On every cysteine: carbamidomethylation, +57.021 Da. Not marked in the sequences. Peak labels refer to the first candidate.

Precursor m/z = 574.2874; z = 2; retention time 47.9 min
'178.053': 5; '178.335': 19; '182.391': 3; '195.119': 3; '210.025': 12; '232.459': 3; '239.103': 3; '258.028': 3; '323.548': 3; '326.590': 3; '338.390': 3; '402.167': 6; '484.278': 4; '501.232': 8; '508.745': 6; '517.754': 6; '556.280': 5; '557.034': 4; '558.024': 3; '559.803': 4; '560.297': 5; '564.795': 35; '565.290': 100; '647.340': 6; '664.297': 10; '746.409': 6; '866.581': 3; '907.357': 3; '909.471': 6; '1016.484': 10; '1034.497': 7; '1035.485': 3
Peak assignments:
y2: 239.103
y3: 402.167
y4: 501.232
y5: 664.297
b5: 484.278
b6: 647.340
b7: 746.409
b8: 909.471
Matches:
* ALALDYVYGY: moderate, 75%
Neutral mass: 1146.560 Da

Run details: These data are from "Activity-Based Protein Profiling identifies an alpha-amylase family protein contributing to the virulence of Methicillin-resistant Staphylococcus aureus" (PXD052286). The sample originates from Staphylococcus aureus. Conditions of this sample: strain: USA300 JE2; material: cells; medium: tryptic soy agar with 100 mM MgCl2; time: 24 h growth; extract: streptavidin enrichment of probe-labelled proteins. The enzyme used for digestion was trypsin. These are CID spectra acquired on LTQ Orbitrap.